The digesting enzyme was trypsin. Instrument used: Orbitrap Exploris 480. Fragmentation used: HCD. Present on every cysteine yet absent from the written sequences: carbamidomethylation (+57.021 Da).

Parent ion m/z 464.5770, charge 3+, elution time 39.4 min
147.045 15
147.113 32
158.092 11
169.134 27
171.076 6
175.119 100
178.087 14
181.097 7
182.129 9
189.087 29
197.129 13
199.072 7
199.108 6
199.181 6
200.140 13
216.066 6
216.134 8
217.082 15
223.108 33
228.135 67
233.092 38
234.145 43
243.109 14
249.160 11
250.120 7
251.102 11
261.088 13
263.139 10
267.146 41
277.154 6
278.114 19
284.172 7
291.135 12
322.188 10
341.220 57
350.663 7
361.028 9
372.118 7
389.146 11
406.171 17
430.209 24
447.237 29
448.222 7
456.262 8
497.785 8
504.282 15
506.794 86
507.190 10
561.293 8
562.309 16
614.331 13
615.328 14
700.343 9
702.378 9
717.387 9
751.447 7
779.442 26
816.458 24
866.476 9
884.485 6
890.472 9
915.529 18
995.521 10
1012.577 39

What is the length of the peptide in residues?
Its length is 12 residues.

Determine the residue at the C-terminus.
Lysine, symbol K.

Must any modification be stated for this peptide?
No, none to report.

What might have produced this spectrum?
YSEPVVRPTESK
Confidence in the match: high, 99%
Other possibilities: none

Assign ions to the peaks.
506.79 -> y9++, 234.15 -> y2, 1012.58 -> y9, 233.09 -> b2-H2O, 223.11 -> a2, 147.11 -> y1, 816.46 -> y7, 915.53 -> y8, 562.31 -> y10-H2O++, 251.10 -> b2, 717.39 -> y6, 216.13 -> y2-H2O, 561.29 -> y5, 497.79 -> y9-H2O++

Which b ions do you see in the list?
b2.

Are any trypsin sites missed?
There are none.

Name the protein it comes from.
Tripeptidyl-peptidase 2 (A0A8R1WFF1), residues 876 to 887 (shared; other genes: 1).